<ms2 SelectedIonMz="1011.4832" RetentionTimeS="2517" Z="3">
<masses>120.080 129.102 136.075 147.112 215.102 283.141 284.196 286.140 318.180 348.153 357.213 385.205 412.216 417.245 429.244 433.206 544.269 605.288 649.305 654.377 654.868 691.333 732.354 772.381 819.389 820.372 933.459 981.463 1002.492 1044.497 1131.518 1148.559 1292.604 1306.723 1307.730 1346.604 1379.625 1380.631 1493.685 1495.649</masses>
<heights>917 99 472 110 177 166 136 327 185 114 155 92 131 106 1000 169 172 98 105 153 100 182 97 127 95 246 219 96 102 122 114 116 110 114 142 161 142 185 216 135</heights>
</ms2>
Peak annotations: 147.112 y_1; 429.244 y_4; 544.269 y_5; 691.333 y_6; 820.372 y_7; 933.459 y_8; 1148.559 y_10; 1292.604 y_12; 1379.625 y_13; 215.102 b_2; 286.140 b_3; 385.205 b_4; 732.354 b_7; 129.102 y_1-H2O; 412.216 y_4-NH3; 1044.497 y_9-NH3; 1131.518 y_10-NH3; 357.213 a_4; 318.180 internal AVF; 348.153 internal FEA; 433.206 internal DAVF; 120.080 Imm-F; 136.075 Imm-Y; 1380.631 y_13 13C
Best hit: VDAVFEAFGFLYFFSGSSQLEFDPNAK
ID confidence: almost certain
PTMs: none
Elemental formula: C145H198N30O42
Calculated monoisotopic mass: 3031.4280 Da
Precursor error: -0.1 ppm
Bond coverage: 13 of 26
Neutral mass: 3031.428 Da

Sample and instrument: Enzymatic digestion was performed using trypsin. MS instrument: Q Exactive.